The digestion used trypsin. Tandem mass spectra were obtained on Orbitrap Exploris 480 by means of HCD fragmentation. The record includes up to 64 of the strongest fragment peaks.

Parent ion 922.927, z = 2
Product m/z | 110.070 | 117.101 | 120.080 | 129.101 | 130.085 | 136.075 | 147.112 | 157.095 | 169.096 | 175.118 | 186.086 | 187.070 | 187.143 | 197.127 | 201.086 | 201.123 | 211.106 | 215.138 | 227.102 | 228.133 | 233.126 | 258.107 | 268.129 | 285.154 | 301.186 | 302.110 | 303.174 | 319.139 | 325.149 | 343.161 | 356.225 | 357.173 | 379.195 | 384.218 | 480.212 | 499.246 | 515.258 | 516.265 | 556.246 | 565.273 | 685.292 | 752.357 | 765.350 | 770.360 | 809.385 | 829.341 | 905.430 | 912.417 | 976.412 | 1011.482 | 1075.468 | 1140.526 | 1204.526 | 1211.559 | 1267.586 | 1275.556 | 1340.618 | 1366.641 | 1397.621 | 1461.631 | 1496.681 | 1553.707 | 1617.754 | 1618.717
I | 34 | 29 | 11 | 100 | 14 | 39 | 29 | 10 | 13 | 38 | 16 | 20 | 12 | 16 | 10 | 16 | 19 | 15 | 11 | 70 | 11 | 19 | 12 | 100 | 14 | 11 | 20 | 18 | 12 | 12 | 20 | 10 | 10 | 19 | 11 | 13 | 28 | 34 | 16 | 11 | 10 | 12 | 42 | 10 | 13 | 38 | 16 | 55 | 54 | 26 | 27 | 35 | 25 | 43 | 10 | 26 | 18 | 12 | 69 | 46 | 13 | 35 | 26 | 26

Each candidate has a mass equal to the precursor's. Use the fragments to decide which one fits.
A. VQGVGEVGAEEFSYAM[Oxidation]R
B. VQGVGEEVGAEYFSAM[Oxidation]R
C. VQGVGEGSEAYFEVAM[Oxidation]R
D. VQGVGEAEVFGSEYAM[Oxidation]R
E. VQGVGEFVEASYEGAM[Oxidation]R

It's D: VQGVGEAEVFGSEYAM[Oxidation]R. The b and y ion matches total 7 for A, 6 for B, 6 for C, 13 for D and 7 for E.

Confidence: 99%
Assigned peaks: 120.080 F immonium; 136.075 Y immonium; 175.118 y1+; 211.106 b2-NH3+; 228.133 b2+; 258.107 int. GEA; 268.129 b3-NH3+; 285.154 b3+; 343.161 int. GVGE; 356.225 a4+; 357.173 int. VGEA; 384.218 b4+; 556.246 y4+; 685.292 y5+; 752.357 b8-H2O+; 765.350 y7-CH4SO+; 770.360 b8+; 829.341 y7+; 912.417 y8-CH4SO+; 976.412 y8+; 1011.482 y9-CH4SO+; 1075.468 y9+; 1140.526 y10-CH4SO+; 1204.526 y10+; 1211.559 y11-CH4SO+; 1275.556 y11+; 1397.621 y13-CH4SO+; 1461.631 y13+; 1496.681 y14-CH4SO+; 1553.707 y15-CH4SO+